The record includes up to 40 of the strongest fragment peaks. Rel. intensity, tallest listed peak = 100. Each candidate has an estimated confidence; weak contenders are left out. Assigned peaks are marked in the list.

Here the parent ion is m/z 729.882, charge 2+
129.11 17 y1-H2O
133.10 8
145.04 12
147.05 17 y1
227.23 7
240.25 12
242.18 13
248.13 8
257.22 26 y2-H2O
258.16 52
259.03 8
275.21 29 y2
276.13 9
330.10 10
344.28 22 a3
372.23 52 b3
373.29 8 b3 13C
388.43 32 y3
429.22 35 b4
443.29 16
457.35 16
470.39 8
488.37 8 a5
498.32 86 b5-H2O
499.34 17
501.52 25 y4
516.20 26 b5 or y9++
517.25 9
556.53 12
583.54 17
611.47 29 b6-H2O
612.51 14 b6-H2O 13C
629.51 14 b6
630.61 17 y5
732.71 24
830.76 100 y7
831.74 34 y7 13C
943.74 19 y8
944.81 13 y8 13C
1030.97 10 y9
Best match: (-17.03)-QEMGSIVTELIQK
Confidence: 0.99
Elemental formula: C63H107N15O22S
Theoretical neutral mass: 1457.7436 Da
Intensity explained: 71%
Backbone bonds with an ion: 9 of 12
Neutral mass: 1457.749 Da
Order not shown by the fragments: Q1-M3, V7-T8

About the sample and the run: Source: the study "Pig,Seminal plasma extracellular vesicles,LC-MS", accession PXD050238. The sample derives from Sus scrofa domesticus. Sample conditions: strain: Yorkshire; material: seminal plasma extracellular vesicles; extract: ultracentrifugation-isolated vesicles, urea lysis, FASP trypsin digest. Cleavage enzyme: trypsin. The instrument in this experiment was Orbitrap Fusion; ions were fragmented by HCD. Low-resolution MS/MS; allow 0.5 m/z on fragment masses.